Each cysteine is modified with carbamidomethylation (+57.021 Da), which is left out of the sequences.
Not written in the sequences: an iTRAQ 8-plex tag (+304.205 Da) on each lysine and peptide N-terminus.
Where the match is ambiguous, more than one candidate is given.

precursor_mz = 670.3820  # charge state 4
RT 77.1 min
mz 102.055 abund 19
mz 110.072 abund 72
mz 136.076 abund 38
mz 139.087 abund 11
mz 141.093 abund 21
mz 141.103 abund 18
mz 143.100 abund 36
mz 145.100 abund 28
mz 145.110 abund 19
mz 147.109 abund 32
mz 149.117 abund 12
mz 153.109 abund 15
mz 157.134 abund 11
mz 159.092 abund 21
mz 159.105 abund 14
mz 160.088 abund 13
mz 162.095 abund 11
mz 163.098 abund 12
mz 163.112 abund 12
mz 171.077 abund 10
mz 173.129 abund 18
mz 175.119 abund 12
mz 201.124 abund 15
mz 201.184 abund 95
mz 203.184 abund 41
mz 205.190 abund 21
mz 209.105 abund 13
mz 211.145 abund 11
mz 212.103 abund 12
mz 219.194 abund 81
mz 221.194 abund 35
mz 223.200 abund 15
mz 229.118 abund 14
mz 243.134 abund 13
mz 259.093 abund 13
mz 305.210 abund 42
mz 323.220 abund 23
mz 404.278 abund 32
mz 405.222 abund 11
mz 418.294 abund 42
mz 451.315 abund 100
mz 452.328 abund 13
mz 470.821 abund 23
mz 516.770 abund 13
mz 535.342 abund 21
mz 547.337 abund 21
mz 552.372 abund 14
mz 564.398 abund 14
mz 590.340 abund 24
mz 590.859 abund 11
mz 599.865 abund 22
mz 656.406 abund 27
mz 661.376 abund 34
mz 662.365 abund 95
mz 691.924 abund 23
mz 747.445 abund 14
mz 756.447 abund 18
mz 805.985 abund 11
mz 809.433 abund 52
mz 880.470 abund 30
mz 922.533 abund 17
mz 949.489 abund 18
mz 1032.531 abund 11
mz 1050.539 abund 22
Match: LQ[Deamidated]DFASTVEALEEGKK
Assignment confidence: 0.99
Mods: deamidation on Q2; Molecular formula: C98[13C]21H196N27[15N]3O38; Calculated monoisotopic mass: 2677.4942 Da; Explained intensity: 37%; Cleavages seen: 13 of 15; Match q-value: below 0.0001; Protein: Myosin-11 (MYH11, P35749); Residues: 1380-1395; Species: Homo sapiens; Precursor neutral mass: 2677.499 Da; Stretches of unproven order: S6-T7, G14-K15
Assigned peaks:
102.055,E immonium
305.210,tag ion
418.294,b1
451.315,y1
470.821,y3^2
535.342,y4^2
547.337,b2
590.859,y5-18^2
599.865,y5^2
656.406,y6^2
662.365,b3
691.924,y7^2
747.445,y8-18^2
756.447,y8^2
805.985,y9^2
809.433,b4
880.470,b5
949.489,b6-18
1050.539,b7-18

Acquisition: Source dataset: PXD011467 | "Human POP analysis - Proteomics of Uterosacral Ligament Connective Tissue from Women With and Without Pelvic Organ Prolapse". The sample analysed here came from Homo sapiens. Recorded for this sample: material: uterosacral ligament connective tissue. enzyme=trypsin. Tandem mass spectra were obtained on Q Exactive.